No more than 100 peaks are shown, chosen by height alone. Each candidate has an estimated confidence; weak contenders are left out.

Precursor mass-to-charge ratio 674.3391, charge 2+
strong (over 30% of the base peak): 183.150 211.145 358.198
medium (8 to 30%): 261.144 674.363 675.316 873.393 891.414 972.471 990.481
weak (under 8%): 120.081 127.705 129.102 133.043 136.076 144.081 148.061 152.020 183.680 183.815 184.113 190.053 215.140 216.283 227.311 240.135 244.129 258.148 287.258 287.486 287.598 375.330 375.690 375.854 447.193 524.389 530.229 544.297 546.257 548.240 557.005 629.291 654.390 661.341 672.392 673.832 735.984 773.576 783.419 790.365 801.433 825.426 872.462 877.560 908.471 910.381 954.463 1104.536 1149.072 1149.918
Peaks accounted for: y1 +E 148.061; y2 +L 261.144; y3 +P 358.198; b1 +[Acetyl]-M[Oxidation] 190.053; b3 +EK 447.193; b4 +T 548.240; b6 +LE 790.365; b7 +T 891.414; b8 +V 990.481; b4-H2O 530.229; b8-H2O 972.471; int(PL-CO) 183.150; int(PL) 211.145; int(TL) 215.140
Peptide: [Acetyl]-M[Oxidation]EKTLETVPLE
Probability correct: 99%
Calculated monoisotopic mass: 1346.6639 Da | Precursor mass error: -0.2 ppm | Explained intensity: 58% | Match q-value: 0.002 | Species: Homo sapiens | Measured neutral mass: 1346.664 Da | Residues the ladder does not order: E2-K3, L5-E6

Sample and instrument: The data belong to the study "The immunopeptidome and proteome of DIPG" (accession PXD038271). Taxon: Homo sapiens. No enzymatic digestion preceded the measurement of these peptides.